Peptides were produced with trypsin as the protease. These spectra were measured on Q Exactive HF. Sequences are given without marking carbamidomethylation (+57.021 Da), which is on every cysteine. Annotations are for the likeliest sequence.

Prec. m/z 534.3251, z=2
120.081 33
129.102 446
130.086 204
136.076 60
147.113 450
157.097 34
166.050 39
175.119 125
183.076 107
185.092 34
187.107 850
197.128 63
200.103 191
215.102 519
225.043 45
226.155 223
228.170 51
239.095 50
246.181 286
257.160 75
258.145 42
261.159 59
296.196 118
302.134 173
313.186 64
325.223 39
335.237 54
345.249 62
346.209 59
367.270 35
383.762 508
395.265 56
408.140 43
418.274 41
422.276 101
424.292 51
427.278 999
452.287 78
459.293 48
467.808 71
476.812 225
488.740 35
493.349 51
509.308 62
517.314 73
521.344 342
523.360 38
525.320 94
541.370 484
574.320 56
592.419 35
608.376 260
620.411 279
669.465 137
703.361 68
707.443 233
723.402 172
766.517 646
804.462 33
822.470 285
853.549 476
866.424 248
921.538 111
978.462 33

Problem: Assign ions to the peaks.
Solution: 147.113 [y1+ +K], 246.181 [y2+ +V], 345.249 [y3+ +V], 541.370 [y5+ +PV], 669.465 [y6+ +K], 335.237 [y6++], 766.517 [y7+ +P], 383.762 [y7++], 853.549 [y8+ +S], 427.278 [y8++], 476.812 [y9++ +V], 215.102 [b2+ +DV], 302.134 [b3+ +S], 723.402 [b7+], 822.470 [b8+ +V], 921.538 [b9+ +V], 129.102 [y1-H2O+], 130.086 [y1-NH3+], 228.170 [y2-H2O+], 418.274 [y8-H2O++], 467.808 [y9-H2O++], 804.462 [b8-H2O+], 187.107 [a2+], 525.320 [prec-H2O++], 157.097 [int SP-CO], 185.092 [int SP], 197.128 [int PV], 226.155 [int PK], 296.196 [int PVV], 313.186 [int SPK], 325.223 [int KPV], 395.265 [int PVVV], 422.276 [int PKPV], 424.292 [int KPVV], 521.344 [int PKPVV], 620.411 [int PKPVVV]

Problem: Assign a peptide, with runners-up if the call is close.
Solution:
- DVSPKPVVVK - firm, 99%

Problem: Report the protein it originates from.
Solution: Large ribosomal subunit protein eL8B (RPL8B, Q5ANA1), residues 125 to 134 (shared; other genes: 1).